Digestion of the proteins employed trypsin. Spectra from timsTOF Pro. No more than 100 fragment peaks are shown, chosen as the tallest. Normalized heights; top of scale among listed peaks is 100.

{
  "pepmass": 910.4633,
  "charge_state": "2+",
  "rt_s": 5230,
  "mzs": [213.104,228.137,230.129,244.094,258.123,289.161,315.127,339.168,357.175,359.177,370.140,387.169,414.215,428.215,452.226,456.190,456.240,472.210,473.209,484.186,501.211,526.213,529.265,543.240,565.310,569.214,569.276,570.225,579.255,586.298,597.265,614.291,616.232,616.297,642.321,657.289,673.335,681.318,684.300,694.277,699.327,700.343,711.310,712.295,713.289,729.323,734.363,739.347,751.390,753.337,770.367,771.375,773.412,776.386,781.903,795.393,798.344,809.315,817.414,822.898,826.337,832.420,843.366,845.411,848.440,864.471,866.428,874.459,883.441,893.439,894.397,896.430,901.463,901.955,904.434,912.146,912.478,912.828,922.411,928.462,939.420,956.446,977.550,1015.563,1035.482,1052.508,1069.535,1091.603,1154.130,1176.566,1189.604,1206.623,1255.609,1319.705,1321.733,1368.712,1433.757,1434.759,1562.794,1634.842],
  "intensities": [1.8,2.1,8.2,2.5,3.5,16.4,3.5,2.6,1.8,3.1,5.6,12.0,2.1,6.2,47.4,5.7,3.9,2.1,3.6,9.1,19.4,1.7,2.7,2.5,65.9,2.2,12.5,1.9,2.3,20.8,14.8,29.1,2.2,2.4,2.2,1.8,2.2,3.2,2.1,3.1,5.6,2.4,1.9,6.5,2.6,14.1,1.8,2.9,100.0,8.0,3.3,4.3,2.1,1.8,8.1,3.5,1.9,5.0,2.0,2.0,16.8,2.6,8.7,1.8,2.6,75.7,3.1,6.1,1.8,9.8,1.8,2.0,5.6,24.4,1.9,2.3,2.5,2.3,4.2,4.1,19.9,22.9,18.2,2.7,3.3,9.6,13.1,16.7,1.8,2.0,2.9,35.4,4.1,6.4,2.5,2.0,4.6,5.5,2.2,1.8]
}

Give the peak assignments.
289.161 y2
452.226 y3
565.310 y4
751.390 y5
864.471 y6
977.550 y7
1091.603 y8
1206.623 y9
1319.705 y10
1433.757 y11
1562.794 y12
781.903 y12++
817.414 y13++
258.123 b2
387.169 b3
501.211 b4
614.291 b5
729.323 b6
843.366 b7
956.446 b8
1069.535 b9
1255.609 b10
1368.712 b11
734.363 y5-NH3
1189.604 y9-NH3
484.186 b4-NH3
597.265 b5-NH3
711.310 b6-H2O
712.295 b6-NH3
826.337 b7-NH3
939.420 b8-NH3
1052.508 b9-NH3
230.129 a2
359.177 a3
586.298 a5
901.463 prec-H2O++
901.955 prec-NH3++
244.094 internal-EN
339.168 internal-ENI-H2O
357.175 internal-ENI
428.215 internal-AENI
1434.759 y11 M+1

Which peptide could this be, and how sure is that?
WAENIDNIIWLYNR (99%)

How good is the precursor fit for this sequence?
m/z (calc) = 910.4599; error = +3.7 ppm.